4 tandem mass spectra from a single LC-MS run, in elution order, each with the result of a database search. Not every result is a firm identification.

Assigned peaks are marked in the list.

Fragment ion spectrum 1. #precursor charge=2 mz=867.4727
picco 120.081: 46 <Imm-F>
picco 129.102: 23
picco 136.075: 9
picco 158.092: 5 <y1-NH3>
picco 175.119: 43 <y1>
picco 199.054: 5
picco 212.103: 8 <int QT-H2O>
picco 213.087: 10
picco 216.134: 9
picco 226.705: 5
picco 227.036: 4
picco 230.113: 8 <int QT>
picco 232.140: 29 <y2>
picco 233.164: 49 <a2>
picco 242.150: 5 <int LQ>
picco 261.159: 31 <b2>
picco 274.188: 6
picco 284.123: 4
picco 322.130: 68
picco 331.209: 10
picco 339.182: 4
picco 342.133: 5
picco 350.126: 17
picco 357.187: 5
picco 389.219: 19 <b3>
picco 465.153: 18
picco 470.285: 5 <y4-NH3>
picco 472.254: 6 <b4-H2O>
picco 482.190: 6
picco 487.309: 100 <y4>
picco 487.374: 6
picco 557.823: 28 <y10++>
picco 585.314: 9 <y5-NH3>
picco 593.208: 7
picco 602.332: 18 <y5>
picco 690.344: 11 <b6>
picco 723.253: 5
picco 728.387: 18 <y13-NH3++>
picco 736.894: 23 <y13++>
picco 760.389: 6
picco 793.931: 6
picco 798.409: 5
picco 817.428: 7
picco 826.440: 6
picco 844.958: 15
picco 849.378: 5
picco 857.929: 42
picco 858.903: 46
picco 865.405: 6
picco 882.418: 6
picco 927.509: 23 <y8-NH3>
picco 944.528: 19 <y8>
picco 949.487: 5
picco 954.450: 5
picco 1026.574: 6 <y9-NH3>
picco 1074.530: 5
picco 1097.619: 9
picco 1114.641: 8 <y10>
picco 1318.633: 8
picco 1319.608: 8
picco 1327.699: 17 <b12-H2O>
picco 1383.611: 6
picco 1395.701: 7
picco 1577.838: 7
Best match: FLQTEAVTLQDVRGR selected as M+1
Match confidence: 85%
Competing matches: FLQTEAVTLQDRVGR selected as M+1 (confidence 15%)
The peaks leave doubt about the order of one residue pair.
Modified residues: none
Protein: DNA (cytosine-5)-methyltransferase 3-like (Dnmt3l, Q9CWR8)
Protein's organism: Mus musculus
Observed mass: 1732.931 Da (M+1 peak)
Order not fixed by the main ion series: F1-L2, T4-E5, T8-Q10, V12-R13

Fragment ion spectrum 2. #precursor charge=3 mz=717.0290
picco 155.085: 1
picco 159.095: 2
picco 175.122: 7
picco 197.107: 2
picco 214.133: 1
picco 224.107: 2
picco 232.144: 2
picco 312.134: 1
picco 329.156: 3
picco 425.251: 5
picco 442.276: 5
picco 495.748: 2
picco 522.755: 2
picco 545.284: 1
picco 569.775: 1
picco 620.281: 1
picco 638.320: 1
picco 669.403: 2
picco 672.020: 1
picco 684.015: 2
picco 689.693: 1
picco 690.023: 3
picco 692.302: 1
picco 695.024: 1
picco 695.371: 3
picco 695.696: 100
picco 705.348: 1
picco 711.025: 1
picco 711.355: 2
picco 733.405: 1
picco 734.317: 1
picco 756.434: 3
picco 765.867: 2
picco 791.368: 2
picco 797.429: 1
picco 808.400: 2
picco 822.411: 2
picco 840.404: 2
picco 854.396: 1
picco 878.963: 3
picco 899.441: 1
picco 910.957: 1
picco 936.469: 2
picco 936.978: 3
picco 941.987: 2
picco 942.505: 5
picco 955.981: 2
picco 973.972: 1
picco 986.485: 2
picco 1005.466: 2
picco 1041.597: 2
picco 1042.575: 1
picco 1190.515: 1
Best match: unknown
Observed mass: 2148.065 Da

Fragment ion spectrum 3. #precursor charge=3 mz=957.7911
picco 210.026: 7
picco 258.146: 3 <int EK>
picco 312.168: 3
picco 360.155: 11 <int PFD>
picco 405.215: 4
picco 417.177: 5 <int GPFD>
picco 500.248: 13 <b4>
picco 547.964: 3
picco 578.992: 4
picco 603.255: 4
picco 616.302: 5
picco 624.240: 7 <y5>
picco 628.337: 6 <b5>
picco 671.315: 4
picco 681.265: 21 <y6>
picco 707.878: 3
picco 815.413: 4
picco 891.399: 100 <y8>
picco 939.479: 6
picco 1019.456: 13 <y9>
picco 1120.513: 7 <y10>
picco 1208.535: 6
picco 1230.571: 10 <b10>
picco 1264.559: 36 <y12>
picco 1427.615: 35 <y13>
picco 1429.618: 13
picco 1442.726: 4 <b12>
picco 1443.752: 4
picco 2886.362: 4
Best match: RDVEKWGPFDLVYGSTQPLGSSC[Carbamidomethyl]DR selected as M+2
Match confidence: 90%
Competing matches: n/a
Modified residues: carbamidomethylation on C23
Protein: DNA (cytosine-5)-methyltransferase 3-like (Dnmt3l, Q9CWR8)
Protein's organism: Mus musculus
Observed mass: 2870.351 Da (M+2 peak)
Order not fixed by the main ion series: R1-E4, W6-D10, L11-V12, G14-S15, P18-L19, S21-R25

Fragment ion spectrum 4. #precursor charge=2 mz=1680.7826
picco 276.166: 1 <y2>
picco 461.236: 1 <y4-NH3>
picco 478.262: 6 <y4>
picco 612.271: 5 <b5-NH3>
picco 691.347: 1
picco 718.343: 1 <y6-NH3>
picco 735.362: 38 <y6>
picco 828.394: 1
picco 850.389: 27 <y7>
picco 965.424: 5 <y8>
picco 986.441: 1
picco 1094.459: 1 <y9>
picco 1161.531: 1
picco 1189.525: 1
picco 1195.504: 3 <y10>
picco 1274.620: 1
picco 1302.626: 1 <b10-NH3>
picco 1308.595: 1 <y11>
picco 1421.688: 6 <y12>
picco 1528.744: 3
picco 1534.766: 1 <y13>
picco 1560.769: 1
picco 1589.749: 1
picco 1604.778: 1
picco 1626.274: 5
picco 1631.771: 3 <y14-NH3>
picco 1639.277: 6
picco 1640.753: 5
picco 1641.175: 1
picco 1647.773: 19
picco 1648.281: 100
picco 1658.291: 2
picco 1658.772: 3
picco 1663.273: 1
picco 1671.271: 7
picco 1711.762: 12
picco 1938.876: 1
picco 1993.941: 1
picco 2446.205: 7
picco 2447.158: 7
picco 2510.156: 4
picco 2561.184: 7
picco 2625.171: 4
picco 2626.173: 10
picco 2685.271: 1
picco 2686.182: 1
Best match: QESQRPFFWIFMDNLLLTEDDQETTTR
Match confidence: 90%
Competing matches: n/a
Modified residues: none
Protein: DNA (cytosine-5)-methyltransferase 3-like (Dnmt3l, Q9CWR8)
Protein's organism: Mus musculus
Observed mass: 3359.551 Da
Order not fixed by the main ion series: Q1-N14, Q22-E23, T26-R27

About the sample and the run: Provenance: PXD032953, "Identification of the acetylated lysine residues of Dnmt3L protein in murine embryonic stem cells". The sample analysed here came from Mus musculus. The sample was digested using trypsin. Instrument | Q Exactive.